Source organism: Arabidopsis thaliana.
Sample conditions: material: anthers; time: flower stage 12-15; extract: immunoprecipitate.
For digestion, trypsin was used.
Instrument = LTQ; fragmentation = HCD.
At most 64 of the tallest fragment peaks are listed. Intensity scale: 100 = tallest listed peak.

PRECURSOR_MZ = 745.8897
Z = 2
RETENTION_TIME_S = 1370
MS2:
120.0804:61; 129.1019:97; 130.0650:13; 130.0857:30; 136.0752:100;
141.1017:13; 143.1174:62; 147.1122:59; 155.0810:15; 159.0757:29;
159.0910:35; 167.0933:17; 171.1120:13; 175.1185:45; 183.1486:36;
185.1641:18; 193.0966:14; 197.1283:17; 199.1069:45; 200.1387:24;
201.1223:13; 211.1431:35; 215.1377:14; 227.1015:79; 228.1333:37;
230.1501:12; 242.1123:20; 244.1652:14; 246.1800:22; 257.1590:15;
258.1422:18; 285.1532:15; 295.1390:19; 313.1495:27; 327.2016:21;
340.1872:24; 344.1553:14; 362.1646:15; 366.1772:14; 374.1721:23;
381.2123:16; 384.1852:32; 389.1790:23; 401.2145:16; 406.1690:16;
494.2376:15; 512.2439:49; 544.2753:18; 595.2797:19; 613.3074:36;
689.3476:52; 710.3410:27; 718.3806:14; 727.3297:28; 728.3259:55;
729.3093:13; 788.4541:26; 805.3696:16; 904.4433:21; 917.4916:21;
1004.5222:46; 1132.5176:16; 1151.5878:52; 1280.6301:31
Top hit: LPEFSETE[+57.0215]AALVK 65%
Fragment annotation:
mz,ion
120.08,imm F
129.10,y1-H2O
130.09,y1-NH3
147.11,y1
183.15,a2
211.14,b2
246.18,y2
340.19,b3
374.17,PEF internal
689.35,y12 2+
788.45,y7
917.49,y8
1004.52,y9
1132.52,b10
1151.59,y10
1280.63,y11